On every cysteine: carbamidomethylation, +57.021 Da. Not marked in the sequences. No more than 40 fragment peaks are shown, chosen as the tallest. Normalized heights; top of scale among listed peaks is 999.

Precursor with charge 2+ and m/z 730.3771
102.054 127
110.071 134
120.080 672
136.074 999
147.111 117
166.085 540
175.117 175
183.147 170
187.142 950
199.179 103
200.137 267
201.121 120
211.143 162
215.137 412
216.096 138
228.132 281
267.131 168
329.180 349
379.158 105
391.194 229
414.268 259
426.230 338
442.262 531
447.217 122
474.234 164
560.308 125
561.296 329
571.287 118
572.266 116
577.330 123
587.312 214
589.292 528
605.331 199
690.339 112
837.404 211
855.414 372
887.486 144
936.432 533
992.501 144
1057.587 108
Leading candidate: TINLYPLTNYTF
Reliability: high
PTMs: none
Precursor mass error: +0.1 ppm
Intensity explained: 76%
Bond coverage: 6 of 11
Organism: Homo sapiens
Neutral mass: 1458.740 Da
Cleavage: one end was not made by the enzyme
Order not fixed by the main ion series: T1-I2, P6-Y10
Interpreted peaks: F immonium 120.080 | Y immonium 136.074 | y1 166.085 | internal PL-CO 183.147 | a2 187.142 | internal IN-CO 200.137 | internal PL 211.143 | b2 215.137 | internal TN 216.096 | internal IN 228.132 | y2 267.131 | b3 329.180 | internal TNY 379.158 | internal NLY 391.194 | a4 414.268 | internal PLTN 426.230 | b4 442.262 | a5 577.330 | b5-H2O 587.312 | internal PLTNY 589.292 | b5 605.331 | internal PLTNYT 690.339 | y7-H2O 837.404 | y7 855.414

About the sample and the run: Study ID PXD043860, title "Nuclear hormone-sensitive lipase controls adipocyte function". Organism of origin: Homo sapiens. Protein cleavage by trypsin. Acquired on Q Exactive. Fragment peaks have been charge-reduced to 1+ wherever their charge could be determined.